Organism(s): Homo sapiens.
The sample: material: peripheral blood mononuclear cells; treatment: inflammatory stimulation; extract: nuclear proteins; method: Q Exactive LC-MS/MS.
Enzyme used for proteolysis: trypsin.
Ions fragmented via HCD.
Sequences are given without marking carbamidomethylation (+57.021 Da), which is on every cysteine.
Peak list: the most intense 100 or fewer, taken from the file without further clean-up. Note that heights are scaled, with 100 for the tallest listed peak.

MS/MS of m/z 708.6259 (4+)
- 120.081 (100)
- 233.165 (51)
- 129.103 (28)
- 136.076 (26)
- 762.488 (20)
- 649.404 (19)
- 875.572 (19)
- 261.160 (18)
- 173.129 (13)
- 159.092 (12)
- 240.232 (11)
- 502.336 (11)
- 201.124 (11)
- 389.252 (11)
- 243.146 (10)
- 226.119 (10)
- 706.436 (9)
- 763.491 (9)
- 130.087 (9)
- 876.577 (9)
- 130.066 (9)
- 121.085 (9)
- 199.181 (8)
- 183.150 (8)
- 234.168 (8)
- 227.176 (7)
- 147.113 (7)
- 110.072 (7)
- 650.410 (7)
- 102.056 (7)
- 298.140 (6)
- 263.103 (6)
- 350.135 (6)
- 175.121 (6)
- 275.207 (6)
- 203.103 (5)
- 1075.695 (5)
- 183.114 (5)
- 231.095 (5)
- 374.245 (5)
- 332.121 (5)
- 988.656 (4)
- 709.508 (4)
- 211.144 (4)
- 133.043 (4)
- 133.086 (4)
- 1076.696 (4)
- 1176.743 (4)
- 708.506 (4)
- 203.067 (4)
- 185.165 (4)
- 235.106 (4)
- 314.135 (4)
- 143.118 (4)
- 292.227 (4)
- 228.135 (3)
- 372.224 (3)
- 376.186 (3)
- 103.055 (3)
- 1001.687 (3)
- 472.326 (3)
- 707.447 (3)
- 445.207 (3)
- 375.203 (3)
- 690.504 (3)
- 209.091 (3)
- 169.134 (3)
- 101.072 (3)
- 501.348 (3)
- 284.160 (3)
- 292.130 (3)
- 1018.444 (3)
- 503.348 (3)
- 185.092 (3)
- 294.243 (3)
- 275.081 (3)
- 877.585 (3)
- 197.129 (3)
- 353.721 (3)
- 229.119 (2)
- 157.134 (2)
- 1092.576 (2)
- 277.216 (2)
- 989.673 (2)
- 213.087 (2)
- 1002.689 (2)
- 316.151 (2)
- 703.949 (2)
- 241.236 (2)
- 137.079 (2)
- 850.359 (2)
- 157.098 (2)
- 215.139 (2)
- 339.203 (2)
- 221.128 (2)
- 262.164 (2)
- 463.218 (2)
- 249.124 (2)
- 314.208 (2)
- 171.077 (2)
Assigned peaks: 147.113 y1, 275.207 y2, 389.252 y3, 502.336 y4, 649.404 y5, 762.488 y6, 875.572 y7, 988.656 y8, 1075.695 y9, 1176.743 y10, 261.160 b2, 376.186 b3, 463.218 b4, 129.103 y1-H2O, 130.087 y1-NH3, 372.224 y3-NH3, 243.146 b2-H2O, 445.207 b4-H2O, 233.165 a2, 173.129 internal SI-CO, 183.114 internal SI-H2O, 199.181 internal II-CO, 201.124 internal SI, 203.067 internal DS, 221.128 internal FT-CO, 227.176 internal II, 228.135 internal LN, 235.106 internal FD-CO, 249.124 internal FT, 263.103 internal FD, 275.081 internal CN, 298.140 internal DSI-H2O, 314.208 internal SII, 316.151 internal DSI, 350.135 internal FDS, 374.245 internal ILF, 375.203 internal FLN, 102.056 immonium E, 120.081 immonium F, 133.043 immonium C(cam), 159.092 immonium W, 121.085 immonium F iso1, 234.168 a2 iso1, 262.164 b2 iso1, 650.410 y5 iso1, 763.491 y6 iso1, 876.577 y7 iso1, 877.585 y7 iso2, 1076.696 y9 iso1
First choice: LFDSICNNKWFTETSIILFLNKK (confidence 0.99)
Calculated mass: 2830.4728 Da
Protein: Guanine nucleotide-binding protein G(i) subunit alpha-3 (GNAI3, P08754)
Species: Homo sapiens
Observed mass: 2830.474 Da
Order not shown by the fragments: L1-F2, I5-E13